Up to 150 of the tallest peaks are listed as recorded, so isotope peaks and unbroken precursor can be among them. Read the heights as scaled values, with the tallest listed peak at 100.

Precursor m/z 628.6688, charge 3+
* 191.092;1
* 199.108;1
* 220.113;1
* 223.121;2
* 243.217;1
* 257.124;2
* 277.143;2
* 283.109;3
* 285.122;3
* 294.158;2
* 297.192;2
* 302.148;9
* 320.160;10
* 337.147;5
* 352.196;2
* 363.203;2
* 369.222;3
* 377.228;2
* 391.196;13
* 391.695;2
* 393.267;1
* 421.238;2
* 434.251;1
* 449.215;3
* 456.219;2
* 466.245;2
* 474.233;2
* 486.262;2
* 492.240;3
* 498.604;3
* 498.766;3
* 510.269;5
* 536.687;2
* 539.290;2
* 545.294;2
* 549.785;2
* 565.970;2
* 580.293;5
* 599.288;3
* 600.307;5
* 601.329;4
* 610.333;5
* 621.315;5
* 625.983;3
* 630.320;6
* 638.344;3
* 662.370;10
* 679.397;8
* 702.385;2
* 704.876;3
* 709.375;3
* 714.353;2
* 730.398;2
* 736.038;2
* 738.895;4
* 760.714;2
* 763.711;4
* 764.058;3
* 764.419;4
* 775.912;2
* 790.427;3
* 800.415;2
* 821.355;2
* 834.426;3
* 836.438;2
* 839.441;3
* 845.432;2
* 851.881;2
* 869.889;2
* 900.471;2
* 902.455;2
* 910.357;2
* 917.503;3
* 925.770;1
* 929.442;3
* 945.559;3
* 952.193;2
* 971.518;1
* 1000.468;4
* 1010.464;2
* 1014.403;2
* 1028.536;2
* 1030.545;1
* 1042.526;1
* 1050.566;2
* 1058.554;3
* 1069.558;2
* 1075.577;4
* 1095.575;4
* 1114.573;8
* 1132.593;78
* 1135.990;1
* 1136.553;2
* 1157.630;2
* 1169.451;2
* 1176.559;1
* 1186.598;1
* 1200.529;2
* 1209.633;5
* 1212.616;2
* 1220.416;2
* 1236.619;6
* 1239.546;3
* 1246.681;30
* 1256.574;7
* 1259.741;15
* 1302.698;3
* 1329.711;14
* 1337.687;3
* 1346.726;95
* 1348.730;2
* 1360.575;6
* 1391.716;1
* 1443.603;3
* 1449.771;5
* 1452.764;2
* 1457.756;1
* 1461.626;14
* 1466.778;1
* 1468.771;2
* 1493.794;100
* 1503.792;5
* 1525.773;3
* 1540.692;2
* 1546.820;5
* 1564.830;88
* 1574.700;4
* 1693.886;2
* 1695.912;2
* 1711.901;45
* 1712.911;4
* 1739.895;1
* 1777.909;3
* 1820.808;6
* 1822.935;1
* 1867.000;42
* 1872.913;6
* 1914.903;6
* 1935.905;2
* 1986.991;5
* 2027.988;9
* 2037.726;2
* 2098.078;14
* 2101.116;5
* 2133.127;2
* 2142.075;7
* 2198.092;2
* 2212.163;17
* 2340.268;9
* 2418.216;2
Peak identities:
199.11	int. TP
302.15	b3-H2O
320.16	b3
352.20	y3-NH3
363.20	a4
369.22	y3
391.20	b4
486.26	y9-NH3 2+
662.37	y6-NH3
679.40	y6
900.47	y8-NH3
917.50	y8
971.52	y9-NH3
1058.55	y10-NH3
1075.58	y10
1132.59	y11
1346.73	y13
1493.79	y14
1546.82	y15-H2O
1564.83	y15
1693.89	y16-H2O
1711.90	y16
1712.91	y16 13C
Call: ATFAFTLGSAHTPGRPPR (0.99)
Chemical formula: C85H130N26O23
Calculated mass: 1882.9802 Da
Explained intensity: 50%
Cleavages seen: 9 of 17
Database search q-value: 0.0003
Taxon: Mus musculus
Residues the ladder does not order: A1-T2, T6-L7, S9-A10, H11-T12, P13-R15, P16-R18

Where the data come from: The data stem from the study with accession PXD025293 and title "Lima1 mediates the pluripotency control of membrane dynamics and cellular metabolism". The specimen is from Mus musculus. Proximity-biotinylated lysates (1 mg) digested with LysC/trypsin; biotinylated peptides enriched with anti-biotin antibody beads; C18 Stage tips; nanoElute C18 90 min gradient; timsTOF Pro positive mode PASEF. The sample: treatment: proximity-dependent biotinylation of Lima1 interactors; extract: anti-biotin antibody enrichment of biotinylated peptides. Proteins were cut into peptides with trypsin. Spectra were acquired on timsTOF Pro. The software merged each recognised isotope cluster into one peak at charge 1.